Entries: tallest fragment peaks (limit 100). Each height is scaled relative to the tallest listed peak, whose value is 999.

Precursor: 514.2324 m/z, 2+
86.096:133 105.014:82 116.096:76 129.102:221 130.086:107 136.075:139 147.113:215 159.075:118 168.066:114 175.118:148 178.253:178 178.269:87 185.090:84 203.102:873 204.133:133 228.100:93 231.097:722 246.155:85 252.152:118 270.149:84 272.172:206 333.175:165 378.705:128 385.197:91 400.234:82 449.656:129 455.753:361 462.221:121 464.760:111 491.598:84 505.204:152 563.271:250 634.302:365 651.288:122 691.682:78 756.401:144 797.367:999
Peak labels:
- 797.367: y7
- 203.102: a2
- 231.097: b2
- 634.302: y6
- 563.271: y5
- 129.102: y1-H2O
- 147.113: y1
- 333.175: y3
- 136.075: immonium Y
- 204.133: y2
- 462.221: y4
- 130.086: y1-NH3
ID: TEYATEEGK [99%]
Modified residues: none; Formula: C43H66N10O19; Calculated mass: 1026.4506 Da; Backbone bonds with an ion: 7 of 8; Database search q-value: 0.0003

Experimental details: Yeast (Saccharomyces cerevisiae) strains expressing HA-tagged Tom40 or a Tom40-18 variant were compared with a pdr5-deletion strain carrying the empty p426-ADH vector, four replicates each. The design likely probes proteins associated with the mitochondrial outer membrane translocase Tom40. Sample details: organism: Saccharomyces cerevisiae. The peptides come from proteins digested with trypsin. Acquired with HCD fragmentation.